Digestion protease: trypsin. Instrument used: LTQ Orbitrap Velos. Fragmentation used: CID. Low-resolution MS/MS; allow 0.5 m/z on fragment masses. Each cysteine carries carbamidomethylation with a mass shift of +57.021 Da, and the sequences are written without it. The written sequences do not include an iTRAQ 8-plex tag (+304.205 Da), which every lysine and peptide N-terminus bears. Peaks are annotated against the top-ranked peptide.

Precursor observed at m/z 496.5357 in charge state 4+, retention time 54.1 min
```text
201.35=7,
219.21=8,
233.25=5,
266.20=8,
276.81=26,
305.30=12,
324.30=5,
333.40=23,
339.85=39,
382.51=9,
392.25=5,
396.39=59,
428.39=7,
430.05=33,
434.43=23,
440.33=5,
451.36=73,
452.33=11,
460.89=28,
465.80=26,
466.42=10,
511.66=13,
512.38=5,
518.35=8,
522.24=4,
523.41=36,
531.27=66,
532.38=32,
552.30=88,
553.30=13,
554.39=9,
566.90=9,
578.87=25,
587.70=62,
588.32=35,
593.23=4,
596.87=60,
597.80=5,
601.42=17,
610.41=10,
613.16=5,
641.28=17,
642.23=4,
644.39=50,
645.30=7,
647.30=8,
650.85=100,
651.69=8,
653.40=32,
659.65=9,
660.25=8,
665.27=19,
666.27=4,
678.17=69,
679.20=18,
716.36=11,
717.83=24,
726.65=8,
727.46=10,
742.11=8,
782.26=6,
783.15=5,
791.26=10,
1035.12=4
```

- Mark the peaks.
  y1 451.36
y2 552.30
y2²⁺ 276.81
y3 665.27
y3²⁺ 333.40
y8²⁺ 596.87
y9²⁺ 653.40
b2 531.27
b3 678.17
b5²⁺ 460.89
b6²⁺ 518.35
b7²⁺ 566.90
b8²⁺ 610.41
b9²⁺ 659.65
b10²⁺ 716.36
y3-H2O 647.30
y6-H2O²⁺ 465.80
b8-H2O²⁺ 601.42
b9-H2O²⁺ 650.85
b4 or y11²⁺ 791.26
y1 M+1 452.33
y2 M+1 553.30
y3 M+1 666.27
b3 M+1 679.20

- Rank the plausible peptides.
    PEFLEDPSVLTK [0.99]